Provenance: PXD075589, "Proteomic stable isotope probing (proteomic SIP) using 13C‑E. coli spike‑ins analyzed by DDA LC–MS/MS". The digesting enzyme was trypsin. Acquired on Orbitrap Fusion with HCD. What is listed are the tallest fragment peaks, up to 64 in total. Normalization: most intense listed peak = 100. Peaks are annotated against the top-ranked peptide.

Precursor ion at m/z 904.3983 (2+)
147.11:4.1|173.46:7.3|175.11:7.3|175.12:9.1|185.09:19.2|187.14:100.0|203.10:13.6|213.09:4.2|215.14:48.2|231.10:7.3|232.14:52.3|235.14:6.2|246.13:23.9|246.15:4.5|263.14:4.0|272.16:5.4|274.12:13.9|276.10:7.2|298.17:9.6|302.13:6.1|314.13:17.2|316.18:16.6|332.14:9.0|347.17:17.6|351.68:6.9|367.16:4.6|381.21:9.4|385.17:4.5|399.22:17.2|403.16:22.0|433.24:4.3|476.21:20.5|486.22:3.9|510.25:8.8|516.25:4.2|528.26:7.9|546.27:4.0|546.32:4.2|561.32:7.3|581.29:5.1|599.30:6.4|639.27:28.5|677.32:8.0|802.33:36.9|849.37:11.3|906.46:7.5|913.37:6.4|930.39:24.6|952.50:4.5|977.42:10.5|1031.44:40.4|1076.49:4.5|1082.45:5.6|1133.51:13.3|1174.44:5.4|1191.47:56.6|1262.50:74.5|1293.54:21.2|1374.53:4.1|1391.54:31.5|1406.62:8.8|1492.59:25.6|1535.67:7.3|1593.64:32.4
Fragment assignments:
| m/z | ion |
|---|---|
| 175.11 | TT-CO internal |
| 175.12 | y1 |
| 185.09 | TT-H2O internal |
| 187.14 | a2 |
| 203.10 | TT internal |
| 213.09 | TE-H2O internal |
| 215.14 | b2 |
| 231.10 | TE internal |
| 232.14 | y2 |
| 298.17 | b3-H2O |
| 302.13 | TEA internal |
| 314.13 | TTE-H2O internal |
| 316.18 | b3 |
| 332.14 | TTE internal |
| 347.17 | y3 |
| 399.22 | b4-H2O |
| 476.21 | y4 |
| 528.26 | b5-H2O |
| 546.27 | b5 |
| 599.30 | b6-H2O |
| 639.27 | y5 |
| 802.33 | y6 |
| 913.37 | y7-NH3 |
| 930.39 | y7 |
| 1031.44 | y8 |
| 1174.44 | y9-NH3 |
| 1191.47 | y9 |
| 1262.50 | y10 |
| 1374.53 | y11-NH3 |
| 1391.54 | y11 |
| 1492.59 | y12 |
| 1593.64 | y13 |
Best hit: TITTEAC(cam)TQYYEDGR
How sure: confident
Calculated monoisotopic mass: 1806.7730 Da
Precursor mass error: +5.0 ppm
Backbone bonds with an ion: 13 of 14
Observed mass: 1806.782 Da
Peptide ends: one end was not made by the enzyme